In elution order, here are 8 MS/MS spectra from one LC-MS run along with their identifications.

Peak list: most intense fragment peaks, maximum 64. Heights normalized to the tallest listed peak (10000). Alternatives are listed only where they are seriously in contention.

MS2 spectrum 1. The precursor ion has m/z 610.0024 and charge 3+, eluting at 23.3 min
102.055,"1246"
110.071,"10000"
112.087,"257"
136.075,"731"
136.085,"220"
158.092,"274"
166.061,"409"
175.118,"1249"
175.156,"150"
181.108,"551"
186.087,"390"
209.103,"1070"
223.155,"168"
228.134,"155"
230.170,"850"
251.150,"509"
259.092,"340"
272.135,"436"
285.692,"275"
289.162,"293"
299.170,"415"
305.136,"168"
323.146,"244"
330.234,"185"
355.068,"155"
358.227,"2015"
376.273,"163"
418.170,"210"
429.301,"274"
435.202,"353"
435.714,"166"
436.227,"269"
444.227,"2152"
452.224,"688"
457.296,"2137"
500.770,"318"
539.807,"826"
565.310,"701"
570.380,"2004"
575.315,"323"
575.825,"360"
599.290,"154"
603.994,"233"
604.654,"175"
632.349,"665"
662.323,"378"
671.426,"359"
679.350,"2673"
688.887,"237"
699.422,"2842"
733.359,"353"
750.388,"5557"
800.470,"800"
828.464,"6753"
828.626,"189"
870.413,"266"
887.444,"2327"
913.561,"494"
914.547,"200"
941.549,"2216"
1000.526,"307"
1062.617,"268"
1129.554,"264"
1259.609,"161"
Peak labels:
- 102.06: imm(E)
- 110.07: imm(H)
- 112.09: imm(R-NH3)
- 136.08: imm(Y)
- 158.09: y1-NH3
- 175.12: y1
- 181.11: internal HA-CO
- 186.09: internal AN
- 209.10: internal HA
- 223.16: internal IH-CO
- 228.13: internal NL
- 230.17: tag ion
- 251.15: internal IH
- 259.09: internal EE
- 272.14: y2-NH3
- 289.16: y2
- 299.17: internal ANL
- 323.15: internal HAN
- 330.23: a1
- 358.23: b1
- 429.30: a2
- 435.20: y3-NH3
- 435.71: y7-NH3^2
- 436.23: internal IHAN
- 444.23: y7^2
- 452.22: y3
- 457.30: b2
- 500.77: y8^2
- 539.81: b7^2
- 565.31: y4
- 570.38: b3
- 603.99: precursor-H2O^3
- 632.35: b9^2
- 662.32: y5-NH3
- 671.43: a4
- 679.35: y5
- 688.89: b10^2
- 699.42: b4
- 733.36: y6-NH3
- 750.39: y6
- 800.47: a5
- 828.46: b5
- 870.41: y7-NH3
- 887.44: y7
- 941.55: b6
- 1000.53: y8
Assignment: (+229.16)-QVLEEIHANLYNR (99%)
Chemical formula: C78[13C]4H131N22[15N]O24
Precursor mass error: +0.6 ppm
Bond coverage: 12 of 12
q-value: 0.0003
Measured neutral mass: 1826.985 Da
Order not fixed by the main ion series: none

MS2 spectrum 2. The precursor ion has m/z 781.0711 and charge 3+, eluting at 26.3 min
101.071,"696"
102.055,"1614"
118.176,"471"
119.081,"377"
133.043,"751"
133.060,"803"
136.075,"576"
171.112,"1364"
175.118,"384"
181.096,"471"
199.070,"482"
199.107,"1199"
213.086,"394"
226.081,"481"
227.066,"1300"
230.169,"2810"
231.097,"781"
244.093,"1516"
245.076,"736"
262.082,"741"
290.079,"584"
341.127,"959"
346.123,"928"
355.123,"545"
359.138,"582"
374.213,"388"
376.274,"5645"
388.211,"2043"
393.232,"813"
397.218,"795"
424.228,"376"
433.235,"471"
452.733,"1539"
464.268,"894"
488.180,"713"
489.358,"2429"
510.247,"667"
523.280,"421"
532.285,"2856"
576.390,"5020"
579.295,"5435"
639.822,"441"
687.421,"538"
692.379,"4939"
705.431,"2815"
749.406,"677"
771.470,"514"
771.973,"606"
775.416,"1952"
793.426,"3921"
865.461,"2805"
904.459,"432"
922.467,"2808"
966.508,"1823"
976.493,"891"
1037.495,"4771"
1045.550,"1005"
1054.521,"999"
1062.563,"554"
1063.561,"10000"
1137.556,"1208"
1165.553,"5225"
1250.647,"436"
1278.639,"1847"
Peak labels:
- 101.07: imm(Q)
- 102.06: imm(E)
- 133.04: imm(C(cam))
- 136.08: imm(Y)
- 171.11: internal PT-CO
- 181.10: internal PT-H2O
- 199.11: internal PT
- 213.09: internal TE-H2O
- 227.07: internal ED-H2O
- 230.17: tag ion
- 231.10: internal TE
- 244.09: internal DQ
- 245.08: internal ED
- 290.08: internal C(+57.02)E
- 341.13: internal PTC(+57.02)-H2O
- 346.12: internal TED
- 359.14: internal PTC(+57.02)
- 376.27: y1
- 393.23: b1
- 424.23: y5-H2O^2
- 433.24: y5^2
- 464.27: b2
- 488.18: internal PTC(+57.02)E
- 489.36: y2
- 523.28: y7-H2O^2
- 532.29: y7^2
- 576.39: y3
- 579.30: b3
- 687.42: y4-H2O
- 692.38: b4
- 705.43: y4
- 775.42: b5-H2O
- 793.43: b5
- 865.46: y5
- 904.46: b6-H2O
- 922.47: b6
- 966.51: y6
- 1037.50: b7
- 1045.55: y7-H2O
- 1063.56: y7
- 1137.56: a8
- 1165.55: b8
- 1250.65: a9
- 1278.64: b9
Assignment: (+229.16)-YADLTEDQLPTC(+57.02)ESLK(+229.16) (99%)
Chemical formula: C96[13C]8H167N21[15N]2O35S
Precursor mass error: -0.4 ppm
Bond coverage: 15 of 15
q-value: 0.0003
Measured neutral mass: 2340.191 Da
Order not fixed by the main ion series: none

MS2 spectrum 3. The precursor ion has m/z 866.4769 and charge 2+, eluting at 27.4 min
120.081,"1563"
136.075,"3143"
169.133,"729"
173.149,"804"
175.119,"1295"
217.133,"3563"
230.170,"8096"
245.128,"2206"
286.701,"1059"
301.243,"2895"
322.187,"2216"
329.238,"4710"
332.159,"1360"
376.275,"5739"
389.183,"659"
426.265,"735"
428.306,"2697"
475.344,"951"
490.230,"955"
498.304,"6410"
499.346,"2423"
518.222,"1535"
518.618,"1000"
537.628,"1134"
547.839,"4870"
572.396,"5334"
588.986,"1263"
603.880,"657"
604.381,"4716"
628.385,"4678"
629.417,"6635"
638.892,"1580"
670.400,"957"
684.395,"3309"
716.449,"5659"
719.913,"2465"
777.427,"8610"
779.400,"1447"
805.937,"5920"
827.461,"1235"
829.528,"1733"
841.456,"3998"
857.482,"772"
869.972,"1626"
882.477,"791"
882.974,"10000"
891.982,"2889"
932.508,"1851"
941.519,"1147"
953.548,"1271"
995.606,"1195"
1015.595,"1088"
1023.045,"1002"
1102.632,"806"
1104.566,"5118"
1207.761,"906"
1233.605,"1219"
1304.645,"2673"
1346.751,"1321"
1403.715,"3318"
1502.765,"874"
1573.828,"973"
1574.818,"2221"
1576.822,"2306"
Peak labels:
- 120.08: imm(F)
- 175.12: y1
- 230.17: tag ion
- 301.24: a1
- 322.19: y2
- 329.24: b1
- 428.31: b2
- 499.35: b3
- 628.39: b4
- 779.40: y6
- 953.55: b7
- 1104.57: y9
- 1233.61: y10
- 1304.65: y11
- 1403.72: y12
Assignment: (+229.16)-VVAEPVELSQEFR (99%)
Chemical formula: C75[13C]4H127N18[15N]O24
Precursor mass error: -0.8 ppm
Bond coverage: 7 of 12
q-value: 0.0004
Measured neutral mass: 1730.939 Da
Order not fixed by the main ion series: P5-E7, L8-E11

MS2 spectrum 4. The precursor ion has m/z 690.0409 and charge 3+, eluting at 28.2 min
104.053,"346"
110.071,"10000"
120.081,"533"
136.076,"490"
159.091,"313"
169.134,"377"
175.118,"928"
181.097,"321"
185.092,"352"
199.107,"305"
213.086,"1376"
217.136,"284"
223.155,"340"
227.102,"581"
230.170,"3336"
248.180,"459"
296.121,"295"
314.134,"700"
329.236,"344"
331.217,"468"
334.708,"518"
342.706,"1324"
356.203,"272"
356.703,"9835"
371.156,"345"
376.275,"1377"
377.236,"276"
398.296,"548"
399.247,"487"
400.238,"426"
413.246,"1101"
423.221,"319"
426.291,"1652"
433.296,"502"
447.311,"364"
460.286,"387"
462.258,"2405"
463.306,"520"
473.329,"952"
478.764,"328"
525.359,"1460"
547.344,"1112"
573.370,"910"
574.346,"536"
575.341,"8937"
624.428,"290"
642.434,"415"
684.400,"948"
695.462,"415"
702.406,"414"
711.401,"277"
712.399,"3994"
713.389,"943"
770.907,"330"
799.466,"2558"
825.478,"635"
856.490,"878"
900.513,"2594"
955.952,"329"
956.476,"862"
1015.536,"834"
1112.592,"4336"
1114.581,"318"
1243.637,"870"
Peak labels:
- 104.05: imm(M)
- 110.07: imm(H)
- 175.12: y1
- 181.10: internal TP-H2O
- 185.09: internal PD-CO
- 199.11: internal TP
- 213.09: internal PD
- 227.10: internal PE
- 230.17: tag ion
- 296.12: internal PDT-H2O
- 314.13: internal PDT
- 331.22: b1
- 342.71: y6-H2O^2
- 356.70: b4^2
- 400.24: y7^2
- 413.25: b5^2
- 460.29: y4
- 462.26: b2
- 478.76: b6^2
- 547.34: a3
- 573.37: y5
- 575.34: b3
- 684.40: y6-H2O
- 702.41: y6
- 712.40: b4
- 799.47: y7
- 825.48: b5
- 900.51: y8
- 1015.54: y9
- 1112.59: y10
- 1243.64: y11
Assignment: (+229.16)-TMIHIMPDTPEITLAR (99%)
Chemical formula: C88[13C]4H155N22[15N]O26S2
Precursor mass error: -2.5 ppm
Bond coverage: 13 of 15
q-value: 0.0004
Measured neutral mass: 2067.101 Da
Order not fixed by the main ion series: T13-A15

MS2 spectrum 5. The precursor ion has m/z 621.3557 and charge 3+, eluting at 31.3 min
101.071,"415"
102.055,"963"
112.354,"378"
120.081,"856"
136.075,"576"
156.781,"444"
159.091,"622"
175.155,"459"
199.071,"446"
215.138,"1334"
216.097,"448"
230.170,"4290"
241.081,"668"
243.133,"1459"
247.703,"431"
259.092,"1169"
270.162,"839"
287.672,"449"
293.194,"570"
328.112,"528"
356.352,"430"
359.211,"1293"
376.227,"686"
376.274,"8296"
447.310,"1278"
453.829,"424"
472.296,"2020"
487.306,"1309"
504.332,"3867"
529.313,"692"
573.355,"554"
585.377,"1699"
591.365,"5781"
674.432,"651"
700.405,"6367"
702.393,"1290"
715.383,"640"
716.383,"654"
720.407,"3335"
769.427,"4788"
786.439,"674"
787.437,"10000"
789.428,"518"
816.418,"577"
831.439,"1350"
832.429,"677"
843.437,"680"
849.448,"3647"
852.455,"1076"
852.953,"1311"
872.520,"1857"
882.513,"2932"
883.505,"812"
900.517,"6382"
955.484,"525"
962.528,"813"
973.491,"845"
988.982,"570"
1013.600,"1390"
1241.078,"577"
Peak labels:
- 101.07: imm(Q)
- 102.06: imm(E)
- 215.14: internal IE-CO
- 216.10: internal SQ
- 230.17: tag ion
- 241.08: internal EE-H2O
- 243.13: internal IE
- 259.09: internal EE
- 287.67: y3-NH3^2
- 359.21: b1
- 376.27: y1
- 472.30: b2
- 487.31: y2-NH3
- 504.33: y2
- 573.36: y3-H2O
- 585.38: b3
- 591.37: y3
- 700.41: b4
- 702.39: y4-H2O
- 720.41: y4
- 769.43: b5-H2O
- 787.44: b5
- 831.44: y5-H2O
- 832.43: y5-NH3
- 849.45: y5
- 872.52: a6
- 882.51: b6-H2O
- 900.52: b6
- 962.53: y6
- 1013.60: b7
Assignment: (+229.16)-EIIDSIIEESQK(+229.16) (99%)
Chemical formula: C76[13C]8H142N16[15N]2O28
Precursor mass error: +0.1 ppm
Bond coverage: 11 of 11
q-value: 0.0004
Measured neutral mass: 1861.045 Da
Order not fixed by the main ion series: none

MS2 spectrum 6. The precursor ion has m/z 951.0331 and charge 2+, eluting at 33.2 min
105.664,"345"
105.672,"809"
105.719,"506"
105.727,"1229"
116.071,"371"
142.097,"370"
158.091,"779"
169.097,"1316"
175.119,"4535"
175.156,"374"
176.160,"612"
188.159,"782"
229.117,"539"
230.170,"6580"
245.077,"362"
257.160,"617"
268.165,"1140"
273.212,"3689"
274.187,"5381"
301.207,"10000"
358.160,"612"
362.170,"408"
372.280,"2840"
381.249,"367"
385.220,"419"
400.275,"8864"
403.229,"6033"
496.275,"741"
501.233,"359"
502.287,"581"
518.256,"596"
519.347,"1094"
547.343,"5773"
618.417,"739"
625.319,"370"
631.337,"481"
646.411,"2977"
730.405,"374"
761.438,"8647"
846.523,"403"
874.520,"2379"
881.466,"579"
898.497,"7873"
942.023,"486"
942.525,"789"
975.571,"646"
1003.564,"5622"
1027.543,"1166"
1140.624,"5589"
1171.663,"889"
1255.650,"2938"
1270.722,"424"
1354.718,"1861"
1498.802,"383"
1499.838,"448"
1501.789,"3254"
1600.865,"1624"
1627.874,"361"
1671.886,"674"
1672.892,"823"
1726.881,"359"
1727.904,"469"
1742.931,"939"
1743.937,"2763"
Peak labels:
- 158.09: y1-NH3
- 169.10: internal PA
- 175.12: y1
- 229.12: internal DL
- 230.17: tag ion
- 245.08: internal DE
- 257.16: y2-NH3
- 268.17: internal PAV
- 273.21: a1
- 274.19: y2
- 301.21: b1
- 358.16: internal DLE
- 362.17: internal FVD
- 372.28: a2
- 381.25: internal PAVI
- 385.22: y3-H2O
- 400.28: b2
- 403.23: y3
- 496.28: internal PAVID
- 501.23: y4-NH3
- 518.26: y4
- 519.35: a3
- 547.34: b3
- 618.42: a4
- 625.32: internal PAVIDE
- 631.34: y5
- 646.41: b4
- 730.41: y6
- 761.44: b5
- 846.52: a6
- 874.52: b6
- 881.47: y8-NH3
- 898.50: y8
- 942.02: precursor-H2O^2
- 942.53: precursor-NH3^2
- 975.57: a7
- 1003.56: b7
- 1027.54: y9
- 1140.62: y10
- 1171.66: b9
- 1255.65: y11
- 1270.72: b10
- 1354.72: y12
- 1501.79: y13
- 1600.87: y14
- 1627.87: b13
Assignment: (+229.16)-AVFVDLEPAVIDEVR (99%)
Chemical formula: C84[13C]4H142N19[15N]O26
Precursor mass error: +0.4 ppm
Bond coverage: 13 of 14
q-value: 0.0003
Measured neutral mass: 1900.052 Da
Order not fixed by the main ion series: P8-A9

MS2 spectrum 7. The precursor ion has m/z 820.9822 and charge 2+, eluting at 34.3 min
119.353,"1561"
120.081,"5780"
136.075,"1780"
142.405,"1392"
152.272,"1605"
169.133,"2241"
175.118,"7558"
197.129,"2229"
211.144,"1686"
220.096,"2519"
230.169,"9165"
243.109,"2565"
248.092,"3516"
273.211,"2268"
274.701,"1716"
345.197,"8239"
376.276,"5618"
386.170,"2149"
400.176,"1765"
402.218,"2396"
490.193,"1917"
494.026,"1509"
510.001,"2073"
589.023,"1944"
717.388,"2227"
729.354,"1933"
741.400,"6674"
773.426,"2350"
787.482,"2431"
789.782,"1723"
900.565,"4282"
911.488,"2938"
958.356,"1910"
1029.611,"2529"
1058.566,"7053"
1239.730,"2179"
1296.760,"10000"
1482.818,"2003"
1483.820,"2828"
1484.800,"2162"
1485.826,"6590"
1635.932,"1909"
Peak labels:
- 120.08: imm(F)
- 169.13: internal PV-CO
- 175.12: y1
- 197.13: internal PV
- 211.14: internal PL
- 230.17: tag ion
- 345.20: b1
- 402.22: b2
- 741.40: b5
- 787.48: y7
- 900.57: y8
- 911.49: b7
- 1029.61: y9
- 1058.57: b8
- 1239.73: y11
- 1296.76: y12
Assignment: (+229.16)-DGPLEIGFPVLVR (99%)
Chemical formula: C74[13C]4H126N17[15N]O20
Precursor mass error: -0.1 ppm
Bond coverage: 8 of 12
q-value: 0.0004
Measured neutral mass: 1639.950 Da
Order not fixed by the main ion series: P3-L4, P9-V12

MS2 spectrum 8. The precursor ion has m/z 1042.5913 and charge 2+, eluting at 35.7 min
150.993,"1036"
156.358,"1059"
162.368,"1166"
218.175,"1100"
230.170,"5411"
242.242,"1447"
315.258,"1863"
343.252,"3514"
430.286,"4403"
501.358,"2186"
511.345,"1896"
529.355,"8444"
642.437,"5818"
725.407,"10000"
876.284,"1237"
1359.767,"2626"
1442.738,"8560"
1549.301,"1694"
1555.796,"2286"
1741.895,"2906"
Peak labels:
- 230.17: tag ion
- 315.26: a1
- 343.25: b1
- 430.29: b2
- 501.36: a3
- 511.35: b3-H2O
- 529.36: b3
- 642.44: b4
- 725.41: y6
- 1359.77: b11
- 1442.74: y13
Assignment: (+229.16)-ISVLPAALSYDAPWPVR (90%)
Chemical formula: C96[13C]4H155N22[15N]O25
Precursor mass error: +0.5 ppm
Bond coverage: 5 of 16
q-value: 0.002
Measured neutral mass: 2083.168 Da
Order not fixed by the main ion series: P5-D11, A12-R17

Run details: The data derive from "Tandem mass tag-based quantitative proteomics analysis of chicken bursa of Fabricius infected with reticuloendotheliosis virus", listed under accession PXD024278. Sample: Gallus gallus. Sample details: strain: specific-pathogen-free chicken; material: bursa of Fabricius; fraction: 5. enzyme=trypsin. Mass spectrometer: Q Exactive Plus. Fragmentation method: HCD.